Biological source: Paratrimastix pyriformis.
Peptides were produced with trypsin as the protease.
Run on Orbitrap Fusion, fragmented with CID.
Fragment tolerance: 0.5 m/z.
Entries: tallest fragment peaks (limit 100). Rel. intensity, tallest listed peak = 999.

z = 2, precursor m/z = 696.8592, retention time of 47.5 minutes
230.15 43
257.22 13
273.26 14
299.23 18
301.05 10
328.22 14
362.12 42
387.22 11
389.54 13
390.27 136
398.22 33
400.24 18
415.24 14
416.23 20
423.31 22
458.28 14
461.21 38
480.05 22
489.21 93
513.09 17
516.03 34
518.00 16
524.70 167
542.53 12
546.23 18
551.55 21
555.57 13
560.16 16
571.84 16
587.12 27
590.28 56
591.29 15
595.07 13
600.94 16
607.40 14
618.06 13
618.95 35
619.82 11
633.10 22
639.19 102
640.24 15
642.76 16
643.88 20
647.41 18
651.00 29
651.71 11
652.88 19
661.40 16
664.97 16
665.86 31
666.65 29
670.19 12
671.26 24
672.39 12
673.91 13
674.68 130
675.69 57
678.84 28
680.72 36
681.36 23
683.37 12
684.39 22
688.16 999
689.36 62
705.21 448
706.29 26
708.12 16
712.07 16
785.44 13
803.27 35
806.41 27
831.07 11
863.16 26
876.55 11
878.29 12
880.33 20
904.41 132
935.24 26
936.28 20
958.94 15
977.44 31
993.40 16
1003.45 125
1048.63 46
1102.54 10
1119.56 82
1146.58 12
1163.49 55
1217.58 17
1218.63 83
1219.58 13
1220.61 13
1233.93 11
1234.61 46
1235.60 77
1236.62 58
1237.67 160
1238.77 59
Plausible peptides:
  [TMT6plex]-C[Carbamidomethyl]VTDTGNAAVR (very high)
Modifications: a TMT 6/10/11-plex tag on the N-terminus and carbamidomethylation on C1 | Intensity explained: 33% | Bonds covered: 9 of 10 | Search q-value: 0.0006 | Measured neutral mass: 1391.704 Da | Termini: one end was not made by the enzyme | Residues the ladder does not order: G6-N7
Labelled peaks: 705.21: b4 | 390.27: b1 | 904.41: y9 | 1003.45: y10 | 489.21: b2 | 1218.63: b10 | 1119.56: b9 | 590.28: b3 | 1048.63: b8 | 362.12: a1 | 461.21: a2 | 803.27: y8 | 398.22: y4-H2O | 977.44: b7 | 806.41: b5 | 706.29: b4 isotope | 671.26: y7-NH3 | 416.23: y4 | 591.29: b3 isotope | 1219.58: b10 isotope | 672.39: y7-NH3 isotope